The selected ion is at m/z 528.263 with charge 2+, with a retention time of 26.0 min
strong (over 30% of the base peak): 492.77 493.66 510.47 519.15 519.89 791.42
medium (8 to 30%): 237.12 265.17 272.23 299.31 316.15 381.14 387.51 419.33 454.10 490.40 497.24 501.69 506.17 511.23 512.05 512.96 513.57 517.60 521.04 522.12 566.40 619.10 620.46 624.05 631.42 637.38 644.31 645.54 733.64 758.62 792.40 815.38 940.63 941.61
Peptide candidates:
- YTTAEALMR (very high, 99%)
Mods: none
Theoretical neutral mass: 1054.5117 Da
Explained intensity: 27%
Bond coverage: 3 of 8
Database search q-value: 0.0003
Neutral mass: 1054.511 Da
Labelled peaks: 237.12: a2+ | 265.17: b2+ | 419.33: y3+ | 490.40: y4+ | 519.15: p-H2O++ | 566.40: b5+ | 637.38: b6+ | 791.42: y7+ | 792.40: y7+ 13C

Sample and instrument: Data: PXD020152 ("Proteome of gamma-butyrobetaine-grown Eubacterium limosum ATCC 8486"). Species: Eubacterium limosum. Recorded for this sample: strain: ATCC 8486; genome: CP019962.1; material: cells; treatment: gamma-butyrobetaine as growth substrate; dose: 50 mM; medium: defined anaerobic low salt medium. The protein sample was treated with trypsin for digestion. Analysis was carried out on Orbitrap Fusion. The fragment scans are low resolution (about ±0.5 m/z).